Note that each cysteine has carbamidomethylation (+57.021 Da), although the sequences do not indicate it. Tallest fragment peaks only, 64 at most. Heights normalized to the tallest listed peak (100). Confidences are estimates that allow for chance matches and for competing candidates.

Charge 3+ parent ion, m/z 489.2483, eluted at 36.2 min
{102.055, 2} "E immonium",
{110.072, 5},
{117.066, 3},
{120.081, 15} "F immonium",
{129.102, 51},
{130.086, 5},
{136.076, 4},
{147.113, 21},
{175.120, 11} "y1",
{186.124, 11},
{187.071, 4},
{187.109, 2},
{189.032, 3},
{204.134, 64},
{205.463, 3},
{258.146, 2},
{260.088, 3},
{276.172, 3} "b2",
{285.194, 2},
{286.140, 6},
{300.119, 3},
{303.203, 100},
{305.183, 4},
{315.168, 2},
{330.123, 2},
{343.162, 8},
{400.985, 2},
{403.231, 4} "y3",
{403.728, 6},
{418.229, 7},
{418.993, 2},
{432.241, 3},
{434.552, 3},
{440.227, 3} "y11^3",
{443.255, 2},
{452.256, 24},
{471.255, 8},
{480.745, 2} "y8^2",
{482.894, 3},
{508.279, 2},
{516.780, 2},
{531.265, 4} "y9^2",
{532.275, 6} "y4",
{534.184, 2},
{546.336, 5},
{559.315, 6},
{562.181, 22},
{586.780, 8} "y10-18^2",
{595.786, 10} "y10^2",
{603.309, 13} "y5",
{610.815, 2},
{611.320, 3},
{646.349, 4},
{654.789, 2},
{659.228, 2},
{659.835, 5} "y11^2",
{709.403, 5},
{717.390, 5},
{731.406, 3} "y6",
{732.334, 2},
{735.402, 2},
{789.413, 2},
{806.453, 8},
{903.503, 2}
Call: FKETNDKAELDR
Confidence in the match: 0.99
Modified residues: none; Molecular formula: C62H100N18O23; Theoretical neutral mass: 1464.7209 Da; Intensity explained: 17%; Backbone bonds with an ion: 9 of 11; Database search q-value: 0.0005; From protein: Protein Red (IK, Q13123); Observed mass: 1464.723 Da; Order taken from the database: N5-D6, L10-D11

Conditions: The origin of the sample is Homo sapiens. The protein sample was treated with trypsin for digestion. Measured on Q Exactive HF (HCD).